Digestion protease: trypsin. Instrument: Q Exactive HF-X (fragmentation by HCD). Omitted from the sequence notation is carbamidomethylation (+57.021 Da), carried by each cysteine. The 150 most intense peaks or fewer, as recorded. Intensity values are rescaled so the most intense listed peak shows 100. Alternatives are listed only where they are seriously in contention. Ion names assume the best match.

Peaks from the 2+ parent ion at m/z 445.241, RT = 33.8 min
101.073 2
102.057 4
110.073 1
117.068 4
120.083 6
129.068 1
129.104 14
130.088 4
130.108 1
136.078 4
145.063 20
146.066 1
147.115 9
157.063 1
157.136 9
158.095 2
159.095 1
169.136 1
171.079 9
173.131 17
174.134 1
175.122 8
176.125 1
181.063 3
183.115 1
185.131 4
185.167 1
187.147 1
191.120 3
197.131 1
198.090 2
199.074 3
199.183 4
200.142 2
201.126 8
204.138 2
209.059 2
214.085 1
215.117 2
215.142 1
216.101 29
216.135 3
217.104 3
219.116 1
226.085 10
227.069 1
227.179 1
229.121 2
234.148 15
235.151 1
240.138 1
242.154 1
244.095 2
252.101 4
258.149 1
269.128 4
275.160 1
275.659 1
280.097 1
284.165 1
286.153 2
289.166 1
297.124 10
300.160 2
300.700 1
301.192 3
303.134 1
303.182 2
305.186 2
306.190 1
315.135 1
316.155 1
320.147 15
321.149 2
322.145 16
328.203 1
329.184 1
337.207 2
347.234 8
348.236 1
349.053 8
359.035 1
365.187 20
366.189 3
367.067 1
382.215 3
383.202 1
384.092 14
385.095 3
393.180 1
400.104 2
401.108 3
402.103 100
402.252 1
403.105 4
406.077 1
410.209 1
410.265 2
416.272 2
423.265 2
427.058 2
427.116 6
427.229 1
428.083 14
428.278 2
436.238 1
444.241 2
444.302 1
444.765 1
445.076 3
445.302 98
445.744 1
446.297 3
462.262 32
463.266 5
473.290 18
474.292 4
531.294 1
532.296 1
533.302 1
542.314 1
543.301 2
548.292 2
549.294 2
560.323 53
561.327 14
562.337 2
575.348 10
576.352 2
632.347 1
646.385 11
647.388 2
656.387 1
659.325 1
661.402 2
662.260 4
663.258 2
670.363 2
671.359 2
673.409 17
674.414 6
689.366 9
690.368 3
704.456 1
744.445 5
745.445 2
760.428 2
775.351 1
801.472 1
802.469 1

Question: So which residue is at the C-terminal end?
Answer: Lysine (K).

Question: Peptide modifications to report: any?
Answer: No, nothing to report.

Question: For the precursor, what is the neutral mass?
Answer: 888.467 Da, found by subtracting 1.00728 from the m/z and multiplying the difference by 2.

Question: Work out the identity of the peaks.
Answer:
mz,ion
102.057,a1+
129.104,y1-H2O+
130.088,y1-NH3+
130.108,y1-H2O+ M+1
147.115,y1+
216.101,a2+
216.135,y2-H2O+
217.104,a2+ M+1
226.085,b2-H2O+
227.069,b2-NH3+
234.148,y2+
235.151,y2+ M+1
244.095,b2+
297.124,b3-H2O+
300.160,internal AID
315.135,b3+
316.155,internal DLS
347.234,y3+
348.236,y3+ M+1
410.209,b4-H2O+
436.238,prec-H2O++
462.262,y4+
463.266,y4+ M+1
575.348,y5+
576.352,y5+ M+1
646.385,y6+
647.388,y6+ M+1
760.428,y7+

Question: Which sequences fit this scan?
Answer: ENAIDLSK
Probability correct: 99%
Lower-ranked matches: -